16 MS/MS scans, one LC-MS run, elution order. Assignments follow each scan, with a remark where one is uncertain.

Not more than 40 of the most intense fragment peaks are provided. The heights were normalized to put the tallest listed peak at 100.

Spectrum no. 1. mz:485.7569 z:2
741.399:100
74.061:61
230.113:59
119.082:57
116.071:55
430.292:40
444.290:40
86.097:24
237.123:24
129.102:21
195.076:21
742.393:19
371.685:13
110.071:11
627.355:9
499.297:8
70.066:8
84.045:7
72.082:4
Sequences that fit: {"TQNQNRLP": "99%"}
PTMs: none | Formula: C39H67N15O14 | Share of listed intensity explained: 59% | Organism: Pseudomonas putida
Ions assigned:
70.066: imm(P)
74.061: a(1)
84.045: imm(Q-NH3)
86.097: imm(L/I)
116.071: y(1)
230.113: b(2)
371.685: b(6)^2
499.297: y(4)
627.355: y(5)
741.399: y(6)

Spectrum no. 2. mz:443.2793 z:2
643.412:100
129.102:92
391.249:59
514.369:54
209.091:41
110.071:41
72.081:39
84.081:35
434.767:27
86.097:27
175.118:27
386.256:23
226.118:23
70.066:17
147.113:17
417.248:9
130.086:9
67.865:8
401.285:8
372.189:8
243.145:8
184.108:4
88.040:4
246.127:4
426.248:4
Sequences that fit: {"NKELILR": "99%"}
PTMs: none | Formula: C39H72N12O11 | Share of listed intensity explained: 49% | Organism: Pseudomonas putida
Ions assigned:
84.081: imm(K-NH3)
86.097: imm(L/I)
175.118: y(1)
226.118: b(2)-NH3
243.145: b(2)
372.189: b(3)
386.256: y(6)^2
401.285: y(3)
434.767: precursor-NH3^2
514.369: y(4)
643.412: y(5)

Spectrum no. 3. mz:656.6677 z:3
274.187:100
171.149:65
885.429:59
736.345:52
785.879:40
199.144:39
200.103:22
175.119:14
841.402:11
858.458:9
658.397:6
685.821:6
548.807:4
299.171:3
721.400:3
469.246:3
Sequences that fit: {"VVAQVTC[Carbamidomethyl]NTHHQALAYR": "90%"}
PTMs: carbamidomethylation on C7 | Formula: C84H134N28O25S | Share of listed intensity explained: 74% | Organism: Pseudomonas putida
Ions assigned:
171.149: a(2)
175.119: y(1)
199.144: b(2)
200.103: int(AQ)
299.171: int(VAQ)
685.821: y(11)^2
721.400: y(6)
736.345: y(12)^2
785.879: y(13)^2
841.402: y(14)-NH3^2
858.458: y(7)
885.429: y(15)^2

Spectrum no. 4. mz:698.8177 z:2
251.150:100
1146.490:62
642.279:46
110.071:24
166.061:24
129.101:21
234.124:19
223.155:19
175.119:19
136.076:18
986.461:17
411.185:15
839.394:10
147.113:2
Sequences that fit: {"LHC[Carbamidomethyl]FAESGNAYK": "90%"}
PTMs: carbamidomethylation on C3 | Formula: C61H89N17O19S | Share of listed intensity explained: 84% | Organism: Pseudomonas putida
Ions assigned:
110.071: imm(H)
129.101: y(1)-H2O
136.076: imm(Y)
147.113: y(1)
223.155: a(2)
251.150: b(2)
411.185: b(3)
642.279: y(11)^2
839.394: y(8)
986.461: y(9)
1146.490: y(10)

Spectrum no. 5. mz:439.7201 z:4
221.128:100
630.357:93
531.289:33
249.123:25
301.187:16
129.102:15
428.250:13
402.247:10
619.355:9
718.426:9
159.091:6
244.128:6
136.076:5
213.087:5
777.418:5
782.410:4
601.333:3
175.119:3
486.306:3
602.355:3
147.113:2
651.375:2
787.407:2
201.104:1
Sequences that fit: {"KDALPDAEEWDGKPGK": "90%"}
PTMs: none | Formula: C77H118N20O27 | Share of listed intensity explained: 18% | Organism: Pseudomonas putida
Ions assigned:
129.102: y(1)-H2O
147.113: y(1)
159.091: imm(W)
244.128: b(2)
301.187: y(3)
428.250: b(4)
486.306: y(5)
601.333: y(6)
787.407: y(7)

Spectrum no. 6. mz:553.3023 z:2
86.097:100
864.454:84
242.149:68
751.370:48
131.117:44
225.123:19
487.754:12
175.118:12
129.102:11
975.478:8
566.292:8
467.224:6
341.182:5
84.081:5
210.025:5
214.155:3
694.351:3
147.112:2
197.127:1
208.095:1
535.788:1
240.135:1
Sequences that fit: {"LQLGQVYER": "99%"}
PTMs: none | Formula: C49H80N14O15 | Share of listed intensity explained: 83% | Organism: Pseudomonas putida
Ions assigned:
86.097: imm(L/I)
175.118: y(1)
214.155: a(2)
225.123: b(2)-NH3
242.149: b(2)
467.224: y(3)
487.754: y(8)-H2O^2
566.292: y(4)
694.351: y(5)
751.370: y(6)
864.454: y(7)
975.478: y(8)-NH3

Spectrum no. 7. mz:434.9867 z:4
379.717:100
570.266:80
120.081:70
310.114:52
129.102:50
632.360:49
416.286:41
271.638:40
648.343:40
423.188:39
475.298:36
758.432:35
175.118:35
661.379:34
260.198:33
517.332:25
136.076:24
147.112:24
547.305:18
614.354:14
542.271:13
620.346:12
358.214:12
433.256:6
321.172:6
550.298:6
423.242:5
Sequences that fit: {"RYLNTIMSPWATKR": "99%"}
PTMs: none | Formula: C78H125N23O20S | Share of listed intensity explained: 37% | Organism: Pseudomonas putida
Ions assigned:
136.076: imm(Y)
175.118: y(1)
379.717: y(6)^2
423.242: y(7)^2
433.256: b(3)
475.298: y(4)
547.305: b(4)
648.343: b(5)
661.379: y(5)
758.432: y(6)

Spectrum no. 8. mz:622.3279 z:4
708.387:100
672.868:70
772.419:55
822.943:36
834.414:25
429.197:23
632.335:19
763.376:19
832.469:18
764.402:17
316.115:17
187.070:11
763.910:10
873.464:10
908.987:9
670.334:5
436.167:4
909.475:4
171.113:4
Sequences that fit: {"LGEELQATTQAGERPILTC[Carbamidomethyl]SALK": "90%"}
PTMs: carbamidomethylation on C19 | Formula: C105H180N30O37S | Share of listed intensity explained: 77% | Organism: Pseudomonas putida
Ions assigned:
171.113: b(2)
187.070: int(GE)
316.115: int(GEE)
429.197: b(4)
670.334: b(6)
672.868: y(12)^2
708.387: y(13)^2
763.910: y(14)-NH3^2
772.419: y(14)^2
822.943: y(15)^2
873.464: y(16)^2
908.987: y(17)^2

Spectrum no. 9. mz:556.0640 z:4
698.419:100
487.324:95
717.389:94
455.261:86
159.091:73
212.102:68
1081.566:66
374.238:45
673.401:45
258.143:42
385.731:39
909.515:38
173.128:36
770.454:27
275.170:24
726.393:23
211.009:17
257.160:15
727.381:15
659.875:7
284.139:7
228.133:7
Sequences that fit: {"ELKPGTVLRIDNDPWLVQK": "30%", "ELKPGTVIRIDNDPWLVQK": "30%", "EIKPGTVLRIDNDPWLVQK": "30%"}
Leucine and isoleucine cannot be told apart here.
Ions assigned under the best match:
159.091: imm(W)
228.133: int(VQ)
257.160: y(2)-H2O
258.143: y(2)-NH3
275.170: y(2)
284.139: int(PW)
374.238: y(3)
385.731: y(6)^2
487.324: y(4)
659.875: b(12)-H2O^2
673.401: y(5)
717.389: b(13)-H2O^2
726.393: b(13)^2
770.454: y(6)

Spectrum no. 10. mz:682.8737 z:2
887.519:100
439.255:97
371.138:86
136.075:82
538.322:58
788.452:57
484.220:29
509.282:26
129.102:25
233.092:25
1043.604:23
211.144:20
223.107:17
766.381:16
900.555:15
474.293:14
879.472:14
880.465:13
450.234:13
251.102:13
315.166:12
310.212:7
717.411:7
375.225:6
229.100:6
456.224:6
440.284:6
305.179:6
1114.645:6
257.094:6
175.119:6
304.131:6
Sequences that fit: {"YSAGVVALDLATGK": "90%"}
PTMs: none | Formula: C61H101N15O20 | Share of listed intensity explained: 46% | Organism: Pseudomonas putida
Ions assigned:
129.102: y(1)-H2O
136.075: imm(Y)
223.107: a(2)
233.092: b(2)-H2O
251.102: b(2)
304.131: b(3)-H2O
305.179: y(3)
315.166: int(SAGV)
717.411: y(7)
788.452: y(8)
887.519: y(9)
1043.604: y(11)
1114.645: y(12)

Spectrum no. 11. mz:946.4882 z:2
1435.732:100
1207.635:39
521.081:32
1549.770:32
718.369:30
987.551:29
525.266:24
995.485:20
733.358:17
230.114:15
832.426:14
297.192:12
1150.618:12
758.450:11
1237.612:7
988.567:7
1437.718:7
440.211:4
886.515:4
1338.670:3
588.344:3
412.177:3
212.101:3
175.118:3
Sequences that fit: {"AGTINPMGYTQGLAAAVTR": "99%"}
PTMs: none | Formula: C81H134N24O26S | Share of listed intensity explained: 67% | Organism: Pseudomonas putida
Ions assigned:
175.118: y(1)
212.101: b(3)-H2O
230.114: b(3)
440.211: b(5)-NH3
588.344: y(6)
718.369: y(14)^2
758.450: y(8)
886.515: y(9)
987.551: y(10)
1150.618: y(11)
1207.635: y(12)
1338.670: y(13)
1435.732: y(14)
1549.770: y(15)

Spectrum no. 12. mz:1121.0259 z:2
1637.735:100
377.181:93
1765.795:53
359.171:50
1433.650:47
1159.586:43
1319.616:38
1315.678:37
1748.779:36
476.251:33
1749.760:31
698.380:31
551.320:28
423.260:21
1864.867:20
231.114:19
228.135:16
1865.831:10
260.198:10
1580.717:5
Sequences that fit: {"FTQVQGFNC[Carbamidomethyl]GEQFFQYLK": "99%"}
PTMs: carbamidomethylation on C9 | Formula: C104H145N25O29S | Share of listed intensity explained: 89% | Organism: Pseudomonas putida
Ions assigned:
228.135: int(QV)
231.114: b(2)-H2O
260.198: y(2)
359.171: b(3)-H2O
377.181: b(3)
423.260: y(3)
476.251: b(4)
551.320: y(4)
698.380: y(5)
1159.586: y(9)
1319.616: y(10)
1433.650: y(11)
1580.717: y(12)
1637.735: y(13)
1748.779: y(14)-NH3
1765.795: y(14)
1864.867: y(15)

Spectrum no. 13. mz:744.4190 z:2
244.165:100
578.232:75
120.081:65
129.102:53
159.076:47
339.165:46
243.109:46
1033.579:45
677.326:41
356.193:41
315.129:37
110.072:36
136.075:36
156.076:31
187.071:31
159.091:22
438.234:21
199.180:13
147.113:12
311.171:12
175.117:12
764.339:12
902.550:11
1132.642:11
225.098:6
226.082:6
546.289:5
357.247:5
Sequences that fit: {"QNLVMADFLVIPK": "99%"}
PTMs: none | Formula: C69H114N16O18S | Share of listed intensity explained: 61% | Organism: Pseudomonas putida
Ions assigned:
120.081: imm(F)
129.102: y(1)-H2O
147.113: y(1)
159.076: int(AD-CO)
187.071: int(AD)
225.098: b(2)-H2O
226.082: b(2)-NH3
243.109: b(2)
244.165: y(2)
339.165: b(3)-NH3
356.193: b(3)
357.247: y(3)
438.234: b(4)-NH3
1033.579: y(9)
1132.642: y(10)

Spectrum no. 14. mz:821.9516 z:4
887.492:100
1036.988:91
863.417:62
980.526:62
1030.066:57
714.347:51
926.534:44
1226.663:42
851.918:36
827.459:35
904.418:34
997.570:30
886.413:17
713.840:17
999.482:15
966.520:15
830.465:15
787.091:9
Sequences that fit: {"VRNDVALQAPTRPLQNWVTQAVENNPLLK": "90%"}
PTMs: none | Formula: C145H238N44O43 | Share of listed intensity explained: 54% | Organism: Pseudomonas putida
Ions assigned:
787.091: b(21)^3
827.459: y(7)
830.465: b(15)^2
887.492: b(16)^2
926.534: y(8)
980.526: b(17)^2
997.570: y(9)
1030.066: b(18)^2
1226.663: y(11)

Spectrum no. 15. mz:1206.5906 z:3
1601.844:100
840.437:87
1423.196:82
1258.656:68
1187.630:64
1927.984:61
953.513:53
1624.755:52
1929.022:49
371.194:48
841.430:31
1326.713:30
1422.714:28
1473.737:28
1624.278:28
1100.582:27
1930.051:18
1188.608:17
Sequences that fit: {"LEQWDTPYNLYHEPQTPFVASFIGQGYFIR at M+1": "75%", "LEQWDTPYNLYHEPLTPYVASFIGQGYFIR": "15%"}
The evidence is split between these peptides.
Ions assigned under the best match:
371.194: b(3)
840.437: y(7)
953.513: y(8)
1100.582: y(9)
1187.630: y(10)
1258.656: y(11)
1422.714: y(24)^2
1601.844: y(14)
1927.984: y(17)

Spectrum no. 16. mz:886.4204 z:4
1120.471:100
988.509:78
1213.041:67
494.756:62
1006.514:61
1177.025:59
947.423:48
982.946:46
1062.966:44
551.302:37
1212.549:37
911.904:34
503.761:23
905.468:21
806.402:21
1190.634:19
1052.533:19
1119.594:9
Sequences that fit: {"AGYKLGTDVTLALDC[Carbamidomethyl]AASEFYEDGKYNLSGEGK": "90%"}
PTMs: carbamidomethylation on C15 | Formula: C155H236N38O55S | Share of listed intensity explained: 87% | Organism: Pseudomonas putida
Ions assigned:
494.756: b(10)-H2O^2
503.761: b(10)^2
551.302: b(11)-H2O^2
806.402: b(8)
905.468: b(9)
911.904: y(16)^2
947.423: y(17)^2
982.946: y(18)^2
988.509: b(10)-H2O
1006.514: b(10)
1052.533: y(10)
1062.966: y(19)^2
1119.594: b(11)
1120.471: y(20)^2
1177.025: y(21)^2
1190.634: b(12)

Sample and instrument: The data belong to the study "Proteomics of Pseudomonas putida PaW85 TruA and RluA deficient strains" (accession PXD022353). The sample was prepared from Pseudomonas putida KT2440. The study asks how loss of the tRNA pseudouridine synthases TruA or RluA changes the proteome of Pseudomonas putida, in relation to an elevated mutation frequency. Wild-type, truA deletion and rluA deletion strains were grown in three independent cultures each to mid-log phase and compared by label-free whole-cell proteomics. Conditions of this sample: strain: PaW85 (KT2440 isogenic); material: whole cells; genotype: truA deletion; medium: M9 glucose + casamino acids; time: mid-log phase. The peptides result from digestion with trypsin. The data come from LTQ Orbitrap XL.